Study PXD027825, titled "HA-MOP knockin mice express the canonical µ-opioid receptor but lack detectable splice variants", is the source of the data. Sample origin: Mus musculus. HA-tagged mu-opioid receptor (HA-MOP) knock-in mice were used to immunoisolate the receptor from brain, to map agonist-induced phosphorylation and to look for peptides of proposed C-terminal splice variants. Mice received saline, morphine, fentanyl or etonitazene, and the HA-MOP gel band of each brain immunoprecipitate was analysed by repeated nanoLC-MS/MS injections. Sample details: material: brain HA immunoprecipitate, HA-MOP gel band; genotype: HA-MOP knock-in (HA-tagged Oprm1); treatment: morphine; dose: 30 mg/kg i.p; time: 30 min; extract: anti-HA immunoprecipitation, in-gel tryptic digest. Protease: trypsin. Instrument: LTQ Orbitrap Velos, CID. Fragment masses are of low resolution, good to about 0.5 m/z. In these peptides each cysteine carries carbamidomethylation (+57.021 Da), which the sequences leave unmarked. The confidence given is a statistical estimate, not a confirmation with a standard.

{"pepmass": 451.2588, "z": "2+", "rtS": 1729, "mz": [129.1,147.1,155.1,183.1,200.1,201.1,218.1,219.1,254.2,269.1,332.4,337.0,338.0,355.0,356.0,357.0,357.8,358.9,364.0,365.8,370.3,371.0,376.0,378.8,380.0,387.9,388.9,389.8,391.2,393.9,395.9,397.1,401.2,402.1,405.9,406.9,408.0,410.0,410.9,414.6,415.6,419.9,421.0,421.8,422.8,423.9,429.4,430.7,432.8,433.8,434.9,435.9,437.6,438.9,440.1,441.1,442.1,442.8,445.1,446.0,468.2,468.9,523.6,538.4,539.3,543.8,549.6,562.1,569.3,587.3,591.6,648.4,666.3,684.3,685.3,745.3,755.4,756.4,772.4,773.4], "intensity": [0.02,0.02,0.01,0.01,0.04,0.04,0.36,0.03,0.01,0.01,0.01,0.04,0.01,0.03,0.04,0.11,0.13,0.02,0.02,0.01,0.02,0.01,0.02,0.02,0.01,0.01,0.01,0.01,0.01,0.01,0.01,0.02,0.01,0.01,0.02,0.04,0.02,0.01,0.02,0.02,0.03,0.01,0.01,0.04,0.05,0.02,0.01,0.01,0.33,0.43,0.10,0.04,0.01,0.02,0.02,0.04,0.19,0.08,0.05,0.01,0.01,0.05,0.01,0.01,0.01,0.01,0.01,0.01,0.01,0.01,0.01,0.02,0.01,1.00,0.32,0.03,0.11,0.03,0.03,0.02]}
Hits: {"RPTLTDAK": "high"}
Formula: C38H68N12O13; Calculated monoisotopic mass: 900.5029 Da; Share of listed intensity explained: 47%; Bonds covered: 4 of 7; Source protein: Diacylglycerol kinase beta (Dgkb, Q6NS52); Measured neutral mass: 900.503 Da; Order not fixed by the main ion series: P2-T3, L4-D6
Explained peaks: 684.3 b6; 218.1 y2; 685.3 b6 iso1; 442.1 p-H2O(2+); 755.4 b7; 200.1 y2-H2O; 745.3 y7; 355.0 b3; 756.4 b7 iso1; 147.1 y1